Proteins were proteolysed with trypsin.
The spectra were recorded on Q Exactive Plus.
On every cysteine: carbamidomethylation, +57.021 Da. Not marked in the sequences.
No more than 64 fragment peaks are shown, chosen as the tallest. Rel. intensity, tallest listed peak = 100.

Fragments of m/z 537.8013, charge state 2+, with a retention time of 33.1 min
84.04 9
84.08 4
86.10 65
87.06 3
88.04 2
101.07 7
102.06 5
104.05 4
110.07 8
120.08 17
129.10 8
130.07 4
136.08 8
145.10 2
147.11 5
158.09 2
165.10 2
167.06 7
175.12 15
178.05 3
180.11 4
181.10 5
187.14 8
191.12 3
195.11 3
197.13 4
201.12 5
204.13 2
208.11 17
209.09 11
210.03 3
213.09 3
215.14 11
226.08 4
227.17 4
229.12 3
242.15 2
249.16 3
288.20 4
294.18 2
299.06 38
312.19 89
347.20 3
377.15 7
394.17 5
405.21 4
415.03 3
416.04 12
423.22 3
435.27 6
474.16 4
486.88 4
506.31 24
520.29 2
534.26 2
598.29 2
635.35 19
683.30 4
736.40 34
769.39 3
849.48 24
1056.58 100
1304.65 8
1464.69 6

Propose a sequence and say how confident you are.
QPITEAFIR
How sure: very high, 99%
Alternatives: none close

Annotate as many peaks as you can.
* 175.12 = y1
* 288.20 = y2
* 435.27 = y3
* 506.31 = y4
* 635.35 = y5
* 736.40 = y6
* 849.48 = y7
* 158.09 = y1-NH3
* 208.11 = b2-H2O
* 209.09 = b2-NH3
* 423.22 = b4-NH3
* 769.39 = b7-H2O
* 101.07 = a1
* 294.18 = PIT-H2O internal
* 312.19 = PIT internal
* 84.04 = imm(E-H2O)
* 86.10 = imm(L/I)
* 102.06 = imm(E)
* 120.08 = imm(F)

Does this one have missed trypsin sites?
No site was missed.